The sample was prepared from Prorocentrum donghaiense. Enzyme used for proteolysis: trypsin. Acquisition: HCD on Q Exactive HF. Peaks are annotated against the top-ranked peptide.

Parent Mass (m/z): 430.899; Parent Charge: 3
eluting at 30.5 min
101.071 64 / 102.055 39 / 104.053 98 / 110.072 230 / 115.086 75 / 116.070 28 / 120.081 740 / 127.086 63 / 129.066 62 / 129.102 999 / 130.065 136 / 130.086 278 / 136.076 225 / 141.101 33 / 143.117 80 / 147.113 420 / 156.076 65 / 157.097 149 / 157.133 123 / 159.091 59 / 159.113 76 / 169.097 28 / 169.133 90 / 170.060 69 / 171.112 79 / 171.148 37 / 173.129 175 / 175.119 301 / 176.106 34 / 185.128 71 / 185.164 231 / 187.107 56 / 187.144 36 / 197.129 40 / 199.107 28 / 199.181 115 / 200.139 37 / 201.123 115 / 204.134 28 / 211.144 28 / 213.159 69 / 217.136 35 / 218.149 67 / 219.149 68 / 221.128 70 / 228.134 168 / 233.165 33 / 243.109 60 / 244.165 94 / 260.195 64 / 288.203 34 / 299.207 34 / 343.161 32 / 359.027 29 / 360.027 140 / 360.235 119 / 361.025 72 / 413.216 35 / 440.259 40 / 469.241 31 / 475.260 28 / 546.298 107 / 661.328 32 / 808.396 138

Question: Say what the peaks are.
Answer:
imm. F: 120.081
a2: 129.102
b2: 157.097
y1: 175.119
GGL internal: 228.134
y3: 360.235
y4: 475.260
y5: 546.298
y6: 661.328
y7: 808.396

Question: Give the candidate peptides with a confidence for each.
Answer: GVGGLVFDAN[Deamidated]GKR, probability 0.98